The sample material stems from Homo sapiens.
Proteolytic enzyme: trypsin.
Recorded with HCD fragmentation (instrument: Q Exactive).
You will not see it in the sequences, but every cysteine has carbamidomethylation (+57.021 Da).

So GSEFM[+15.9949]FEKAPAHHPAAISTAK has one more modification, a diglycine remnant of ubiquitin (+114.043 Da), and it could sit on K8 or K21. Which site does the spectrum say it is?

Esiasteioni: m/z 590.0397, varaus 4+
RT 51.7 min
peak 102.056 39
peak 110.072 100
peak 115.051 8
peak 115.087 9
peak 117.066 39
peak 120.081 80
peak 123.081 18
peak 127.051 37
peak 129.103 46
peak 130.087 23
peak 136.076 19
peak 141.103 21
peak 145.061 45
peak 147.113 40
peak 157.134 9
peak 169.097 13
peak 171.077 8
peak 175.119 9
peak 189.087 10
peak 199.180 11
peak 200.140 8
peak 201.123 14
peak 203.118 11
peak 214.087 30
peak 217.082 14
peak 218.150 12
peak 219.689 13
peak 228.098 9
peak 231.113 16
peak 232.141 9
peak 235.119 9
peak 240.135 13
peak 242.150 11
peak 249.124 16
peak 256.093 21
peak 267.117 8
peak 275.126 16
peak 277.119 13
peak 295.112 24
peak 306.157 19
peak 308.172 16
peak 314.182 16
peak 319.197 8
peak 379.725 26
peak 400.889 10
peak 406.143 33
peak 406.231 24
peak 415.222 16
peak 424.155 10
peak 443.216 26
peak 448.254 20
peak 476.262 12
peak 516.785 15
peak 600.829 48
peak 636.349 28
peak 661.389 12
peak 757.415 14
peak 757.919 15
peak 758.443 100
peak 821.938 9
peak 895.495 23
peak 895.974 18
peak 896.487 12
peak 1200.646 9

Checked against y1 at 147.113, y12++ at 600.829 and y8 at 758.443: K8 fits, no fit for K21. K8 bears the modification, and the peptide is GSEFM[+15.9949]FEK[+114.0429]APAHHPAAISTAK.

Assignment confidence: 0.99
Explained peaks:
110.072  imm. H
758.443  y8
120.081  imm. F
600.829  y12++
129.103  y1-H2O
145.061  b2
147.113  y1
102.056  imm. E
117.066  a2
127.051  b2-H2O
406.143  EFM[+15.9949]-H2O internal
636.349  y13++
379.725  y8++
443.216  PAHH internal
295.112  FM[+15.9949] internal
406.231  y4
895.495  y9
130.087  y1-NH3
256.093  b3-H2O
141.103  AP-CO internal
448.254  y9++
306.157  PAH internal
275.126  HH internal
249.124  EF-CO internal
314.182  K[+114.0429]A internal
757.919  y14++ M+1
516.785  y10++
201.123  y2-NH3
757.415  y14++
217.082  SE internal
240.135  APA internal
169.097  AP internal
277.119  EF internal
218.150  y2
661.389  y7
424.155  EFM[+15.9949] internal
400.889  y12+++
189.087  ST internal
821.938  y15++
1200.646  y12
235.119  HP internal
267.117  FM[+15.9949]-CO internal
200.140  y2-H2O
319.197  y3
171.077  ST-H2O internal